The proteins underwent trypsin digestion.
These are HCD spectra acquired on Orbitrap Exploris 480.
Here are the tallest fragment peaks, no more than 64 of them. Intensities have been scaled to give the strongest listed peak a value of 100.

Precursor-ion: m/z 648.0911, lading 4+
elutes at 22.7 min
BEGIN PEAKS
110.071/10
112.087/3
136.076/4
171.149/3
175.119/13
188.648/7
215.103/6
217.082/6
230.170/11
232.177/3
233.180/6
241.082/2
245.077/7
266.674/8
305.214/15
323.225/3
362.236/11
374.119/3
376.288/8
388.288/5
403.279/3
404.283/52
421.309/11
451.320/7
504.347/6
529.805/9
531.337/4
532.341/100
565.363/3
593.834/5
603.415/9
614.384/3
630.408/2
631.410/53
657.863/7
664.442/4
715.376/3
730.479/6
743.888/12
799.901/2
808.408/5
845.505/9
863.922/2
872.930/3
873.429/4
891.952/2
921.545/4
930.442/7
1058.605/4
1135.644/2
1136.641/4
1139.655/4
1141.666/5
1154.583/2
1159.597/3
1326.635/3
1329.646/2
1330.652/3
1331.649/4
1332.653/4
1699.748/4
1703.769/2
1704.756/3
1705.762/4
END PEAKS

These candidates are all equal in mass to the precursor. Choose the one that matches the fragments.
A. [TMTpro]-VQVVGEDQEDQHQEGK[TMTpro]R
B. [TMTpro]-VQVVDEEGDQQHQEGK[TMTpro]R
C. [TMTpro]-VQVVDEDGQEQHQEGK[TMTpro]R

B = [TMTpro]-VQVVDEEGDQQHQEGK[TMTpro]R.

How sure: firm, 99%
Marked peaks: 532.341: b2 | 631.410: b3 | 404.283: b1 | 305.214: intact tag | 175.119: y1 | 743.888: y10^2+ | 110.071: immonium H | 603.415: a3 | 845.505: b5 | 529.805: y6^2+ | 376.288: a1 | 245.077: internal DE | 657.863: y8^2+ | 930.442: y13^2+ | 215.103: internal VD | 730.479: b4 | 504.347: a2 | 217.082: internal DE-28 | 808.408: y11^2+ | 593.834: y7^2+ | 873.429: y12^2+ isotope | 664.442: y3 | 1058.605: y6 | 921.545: y5 | 614.384: b3-17 | 715.376: y9^2+ | 872.930: y12^2+ | 374.119: internal DEE | 112.087: immonium R-17 | 799.901: y11-17^2+ | 863.922: y12-18^2+